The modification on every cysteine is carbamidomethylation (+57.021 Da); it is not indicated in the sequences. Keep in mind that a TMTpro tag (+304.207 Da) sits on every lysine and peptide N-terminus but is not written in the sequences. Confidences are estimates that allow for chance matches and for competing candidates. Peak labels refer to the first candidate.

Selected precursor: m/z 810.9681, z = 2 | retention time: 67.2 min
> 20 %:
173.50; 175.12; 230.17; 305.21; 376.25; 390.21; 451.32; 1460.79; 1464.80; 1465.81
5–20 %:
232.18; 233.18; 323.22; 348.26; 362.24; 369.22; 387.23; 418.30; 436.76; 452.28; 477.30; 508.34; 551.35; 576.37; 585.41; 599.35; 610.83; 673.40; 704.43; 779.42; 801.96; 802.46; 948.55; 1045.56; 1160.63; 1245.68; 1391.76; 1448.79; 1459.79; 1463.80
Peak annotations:
390.21  y4
305.21  intact tag
175.12  y1
376.25  b1
348.26  a1
477.30  b2
802.46  parent-NH3++
576.37  b3
1245.68  y12
801.96  parent-H2O++
1045.56  y10
704.43  b4
Candidate: ATVQSVLLDSAGR, firm, 99%
Mods: only the fixed ones
Elemental formula: C63[13C]7H122N18[15N]2O23
Error: +3.0 ppm
From protein: All-trans-retinol 13,14-reductase (Retsat, Q8VHE9)
Residues: 317-329
Precursor neutral mass: 1619.922 Da

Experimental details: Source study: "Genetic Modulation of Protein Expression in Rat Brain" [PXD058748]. Sample species: Rattus norvegicus. Sample conditions: material: whole brain. Protease for the digest: trypsin. Instrument: Orbitrap Fusion; fragmentation: HCD.